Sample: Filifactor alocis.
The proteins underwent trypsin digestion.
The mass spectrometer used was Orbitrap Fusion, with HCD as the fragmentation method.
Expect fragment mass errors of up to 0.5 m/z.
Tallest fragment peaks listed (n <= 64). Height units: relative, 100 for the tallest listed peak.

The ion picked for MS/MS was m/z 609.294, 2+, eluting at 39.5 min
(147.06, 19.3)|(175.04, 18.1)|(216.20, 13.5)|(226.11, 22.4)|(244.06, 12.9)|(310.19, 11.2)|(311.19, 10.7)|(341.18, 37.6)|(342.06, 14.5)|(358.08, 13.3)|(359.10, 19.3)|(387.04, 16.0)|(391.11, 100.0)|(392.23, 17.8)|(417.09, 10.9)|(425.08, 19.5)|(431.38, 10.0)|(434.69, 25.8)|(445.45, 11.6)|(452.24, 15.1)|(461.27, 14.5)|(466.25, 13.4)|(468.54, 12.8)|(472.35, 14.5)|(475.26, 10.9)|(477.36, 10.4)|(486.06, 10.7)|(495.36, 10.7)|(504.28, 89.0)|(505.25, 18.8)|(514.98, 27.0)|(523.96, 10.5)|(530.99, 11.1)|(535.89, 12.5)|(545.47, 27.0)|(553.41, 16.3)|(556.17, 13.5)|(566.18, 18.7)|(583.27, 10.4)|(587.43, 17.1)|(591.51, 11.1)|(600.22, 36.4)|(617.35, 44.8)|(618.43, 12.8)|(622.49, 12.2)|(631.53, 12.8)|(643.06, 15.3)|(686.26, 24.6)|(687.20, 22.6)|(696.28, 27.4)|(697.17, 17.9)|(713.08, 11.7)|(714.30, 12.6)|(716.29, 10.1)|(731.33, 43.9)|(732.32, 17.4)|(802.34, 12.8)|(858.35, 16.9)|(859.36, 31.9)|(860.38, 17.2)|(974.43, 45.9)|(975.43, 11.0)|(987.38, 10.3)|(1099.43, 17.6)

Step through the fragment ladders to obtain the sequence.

Precursor record: m/z 609.294 | charge 2+ | neutral mass 1216.573 Da.

y ions, from the C-terminus, starting at water plus a proton (19.018):
y1 175.04: +156.02 = R
y3 391.11: +216.07 = a gap that could be D + T, or E + S
y4 504.28: +113.17 = L/I
y5 617.35: +113.07 = L/I
y6 731.33: +113.98 = N
y7 859.36: +128.03 = K/Q
y8 974.43: +115.07 = D
From the last y ion up to MH+: 243.15 = a gap that could be D + K/Q, or E + N, or G + W, or R + S

Reading the b ions from the N-terminus, with a proton (1.007) as the start:
b2 244.06: +243.05 = a gap that could be D + K/Q, or E + N, or G + W, or R + S
b3 359.10: +115.04 = D

Sequence with mass gaps: <gap 243.05>D(K/Q)NLL<gap 216.07>R. L stands for leucine or isoleucine, which have the same mass.

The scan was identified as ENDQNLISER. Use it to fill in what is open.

EN accounts for the 243.05 gap (calc. 243.086).
SE accounts for the 216.07 gap (calc. 216.075).
Whole peptide: calculated 1216.568 Da, measured 1216.573.

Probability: 99%
Ion assignments: y1 175.04, b2-H2O 226.11, b2 244.06, b3-H2O 341.18, b3 359.10, y3 391.11, y3+i 392.23, y4 504.28, y4+i 505.25, precursor-H2O^2 600.22, y5 617.35, y5+i 618.43, a6 686.26, b6-H2O 696.28, b6 or y6-NH3 714.30, y6 731.33, y6+i 732.32, y7 859.36, y7+i 860.38, y8 974.43, y8+i 975.43